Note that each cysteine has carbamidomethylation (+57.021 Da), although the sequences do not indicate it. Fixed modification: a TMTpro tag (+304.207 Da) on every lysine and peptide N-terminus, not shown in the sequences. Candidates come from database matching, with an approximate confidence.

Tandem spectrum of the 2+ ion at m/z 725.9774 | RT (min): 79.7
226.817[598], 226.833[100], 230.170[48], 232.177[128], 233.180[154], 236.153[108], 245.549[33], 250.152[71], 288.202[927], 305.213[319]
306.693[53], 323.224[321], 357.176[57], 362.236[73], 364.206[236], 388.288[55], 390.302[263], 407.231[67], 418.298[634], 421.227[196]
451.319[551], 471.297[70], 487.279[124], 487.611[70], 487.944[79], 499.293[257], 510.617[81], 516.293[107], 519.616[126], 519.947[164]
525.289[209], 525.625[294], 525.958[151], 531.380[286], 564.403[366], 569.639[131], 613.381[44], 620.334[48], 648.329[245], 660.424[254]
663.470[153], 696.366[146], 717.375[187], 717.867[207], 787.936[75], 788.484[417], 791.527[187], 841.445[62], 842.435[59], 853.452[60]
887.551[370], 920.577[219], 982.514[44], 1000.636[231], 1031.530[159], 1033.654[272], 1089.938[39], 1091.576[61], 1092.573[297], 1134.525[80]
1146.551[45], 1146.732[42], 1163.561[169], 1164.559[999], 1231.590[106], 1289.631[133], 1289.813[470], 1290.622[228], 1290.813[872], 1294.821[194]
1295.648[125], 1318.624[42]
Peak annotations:
- cleaved tag, 305.213
- EQV internal, 357.176
- a1, 390.302
- b1, 418.298
- y1, 451.319
- b2, 531.380
- y2, 564.403
- b3, 660.424
- y3, 663.470
- b4, 788.484
- y4, 791.527
- b5, 887.551
- y5, 920.577
- b6, 1000.636
- y6, 1033.654
Candidate: IIEQVLK [0.99]
Theoretical neutral mass: 1449.9416 Da
Explained intensity: 31%
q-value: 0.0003
Residues the ladder does not order: none

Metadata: Digestion protease: trypsin. Note that the instrument was Orbitrap Fusion Lumos.